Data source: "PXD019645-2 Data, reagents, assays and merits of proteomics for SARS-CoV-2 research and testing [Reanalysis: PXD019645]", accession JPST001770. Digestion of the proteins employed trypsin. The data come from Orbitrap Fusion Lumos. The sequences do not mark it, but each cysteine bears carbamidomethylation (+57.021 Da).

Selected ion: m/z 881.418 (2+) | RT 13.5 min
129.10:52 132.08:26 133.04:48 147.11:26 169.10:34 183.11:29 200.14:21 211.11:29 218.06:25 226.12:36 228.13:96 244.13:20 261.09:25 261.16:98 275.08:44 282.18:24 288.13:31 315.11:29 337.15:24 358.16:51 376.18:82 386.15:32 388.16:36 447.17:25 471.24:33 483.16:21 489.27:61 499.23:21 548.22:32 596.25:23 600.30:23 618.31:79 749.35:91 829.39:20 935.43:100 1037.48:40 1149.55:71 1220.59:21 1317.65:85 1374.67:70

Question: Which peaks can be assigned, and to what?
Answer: 147.11 -> y1 +K; 261.16 -> y2 +N; 376.18 -> y3 +D; 489.27 -> y4 +I; 618.31 -> y5 +E; 749.35 -> y6 +M; 935.43 -> y7 +W; 1149.55 -> y9 +LT; 1220.59 -> y10 +A; 1317.65 -> y11 +P; 1374.67 -> y12 +G; 228.13 -> b2 +IN; 388.16 -> b3 +C; 129.10 -> y1-H2O; 244.13 -> y2-NH3; 600.30 -> y5-H2O; 211.11 -> b2-NH3; 596.25 -> b6-NH3; 200.14 -> a2; 169.10 -> int. PA; 218.06 -> int. CG; 226.12 -> int. GPA; 261.09 -> int. ME; 275.08 -> int. NC; 282.18 -> int. PAL; 288.13 -> int. TW; 315.11 -> int. CGP; 386.15 -> int. CGPA; 447.17 -> int. WME; 548.22 -> int. TWME; 133.04 -> imm C(cam)

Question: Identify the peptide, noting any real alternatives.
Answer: INCGPALTWMEIDNK [99%]

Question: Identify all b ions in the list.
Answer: b2 and b3.

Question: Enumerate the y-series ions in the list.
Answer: y1, y2, y3, y4, y5, y6, y7, y9, y10, y11 and y12.

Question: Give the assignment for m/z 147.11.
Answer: m/z 147.11 is y1: the last residue (K), charge 1+.

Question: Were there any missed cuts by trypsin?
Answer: There are none.